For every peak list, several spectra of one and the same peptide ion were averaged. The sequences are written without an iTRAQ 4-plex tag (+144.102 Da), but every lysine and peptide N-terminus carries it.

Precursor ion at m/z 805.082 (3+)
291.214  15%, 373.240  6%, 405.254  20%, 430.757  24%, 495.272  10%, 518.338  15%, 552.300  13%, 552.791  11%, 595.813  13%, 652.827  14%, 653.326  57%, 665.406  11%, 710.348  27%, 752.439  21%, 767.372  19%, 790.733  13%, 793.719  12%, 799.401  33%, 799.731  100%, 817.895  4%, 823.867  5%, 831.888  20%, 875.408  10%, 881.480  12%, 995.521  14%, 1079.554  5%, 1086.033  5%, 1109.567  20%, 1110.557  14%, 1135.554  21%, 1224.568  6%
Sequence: TNIKDENSNNNESFLNK (prob. 0.99)
Modifications: only the fixed ones
Calculated mass: 2412.2247 Da
Share of listed intensity explained: 45%
Bond coverage: 13 of 16
Taxon: Plasmodium falciparum
Residues whose order the peaks leave open: T1-K4
Fragment assignments:
291.214  y1
373.240  b4++
405.254  y2
430.757  b5++
495.272  b6++
518.338  y3
552.300  b7++
595.813  b8++
652.827  b9++
665.406  y4
752.439  y5
799.401  parent-NH3+++
881.480  y6
995.521  y7
1109.567  y8
1110.557  y8 isotope

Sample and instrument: Sample origin: Plasmodium falciparum. For these spectra the fragmentation method was HCD.